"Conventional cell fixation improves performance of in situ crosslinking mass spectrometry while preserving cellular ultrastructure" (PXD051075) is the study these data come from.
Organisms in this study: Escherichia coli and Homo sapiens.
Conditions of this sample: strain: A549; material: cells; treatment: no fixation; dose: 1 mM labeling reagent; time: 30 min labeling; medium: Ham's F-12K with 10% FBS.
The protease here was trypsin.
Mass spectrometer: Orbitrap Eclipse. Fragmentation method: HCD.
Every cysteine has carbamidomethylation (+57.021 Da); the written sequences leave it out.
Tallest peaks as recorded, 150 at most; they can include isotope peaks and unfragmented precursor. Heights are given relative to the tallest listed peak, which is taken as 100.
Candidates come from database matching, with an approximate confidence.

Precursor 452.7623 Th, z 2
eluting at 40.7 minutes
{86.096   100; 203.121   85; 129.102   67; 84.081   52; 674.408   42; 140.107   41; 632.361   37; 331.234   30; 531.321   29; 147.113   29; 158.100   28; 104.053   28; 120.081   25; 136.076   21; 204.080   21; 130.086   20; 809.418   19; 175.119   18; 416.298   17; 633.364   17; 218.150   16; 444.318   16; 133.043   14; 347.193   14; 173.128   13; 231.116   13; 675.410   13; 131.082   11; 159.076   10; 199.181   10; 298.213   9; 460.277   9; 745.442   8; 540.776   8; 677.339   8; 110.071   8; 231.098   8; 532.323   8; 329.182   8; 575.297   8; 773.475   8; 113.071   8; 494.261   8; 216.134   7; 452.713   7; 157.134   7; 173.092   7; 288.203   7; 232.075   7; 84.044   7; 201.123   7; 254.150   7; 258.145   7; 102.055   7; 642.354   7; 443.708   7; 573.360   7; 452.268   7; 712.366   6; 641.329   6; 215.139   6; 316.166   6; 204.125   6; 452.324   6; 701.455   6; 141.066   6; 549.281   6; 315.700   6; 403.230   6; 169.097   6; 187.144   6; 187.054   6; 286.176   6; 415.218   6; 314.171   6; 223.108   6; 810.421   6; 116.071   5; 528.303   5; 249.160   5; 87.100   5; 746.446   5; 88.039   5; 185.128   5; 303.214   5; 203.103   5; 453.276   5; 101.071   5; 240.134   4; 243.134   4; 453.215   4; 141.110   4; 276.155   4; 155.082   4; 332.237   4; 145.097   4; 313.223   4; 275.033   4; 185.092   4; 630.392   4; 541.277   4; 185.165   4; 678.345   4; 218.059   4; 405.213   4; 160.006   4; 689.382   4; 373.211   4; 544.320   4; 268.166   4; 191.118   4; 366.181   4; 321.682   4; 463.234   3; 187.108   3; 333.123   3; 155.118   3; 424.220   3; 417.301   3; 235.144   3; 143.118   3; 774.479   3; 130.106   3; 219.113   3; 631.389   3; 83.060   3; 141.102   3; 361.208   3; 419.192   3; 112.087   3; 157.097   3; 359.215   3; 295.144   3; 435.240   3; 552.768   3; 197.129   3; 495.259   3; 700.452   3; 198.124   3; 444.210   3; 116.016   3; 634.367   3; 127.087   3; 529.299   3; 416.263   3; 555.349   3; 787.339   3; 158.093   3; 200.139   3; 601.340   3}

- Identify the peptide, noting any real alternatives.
  MVTEIK[Propionyl]K
How sure: good

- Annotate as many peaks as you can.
  84.044 is Imm-E-H2O, 84.081 is Imm-K-NH3, 86.096 is Imm-L/I, 87.100 is Imm-L/I 13C, 102.055 is Imm-E, 104.053 is Imm-M, 129.102 is y1-H2O, 130.086 is y1-NH3, 130.106 is y1-H2O 13C, 147.113 is y1, 203.121 is a2, 204.125 is a2 13C, 231.116 is b2, 313.223 is y2-H2O, 331.234 is y2, 332.237 is y2 13C, 444.318 is y3, 528.303 is int. TEIK[Propionyl], 555.349 is y4-H2O, 573.360 is y4, 674.408 is y5, 675.410 is y5 13C, 773.475 is y6, 774.479 is y6 13C
Further peaks fit a co-eluting peptide: ASITALEAK (2+, m/z 452.26): 159.076 is b2, 218.150 is y2, 347.193 is y3, 373.211 is b4, 460.277 is y4, 632.361 is y6, 745.442 is y7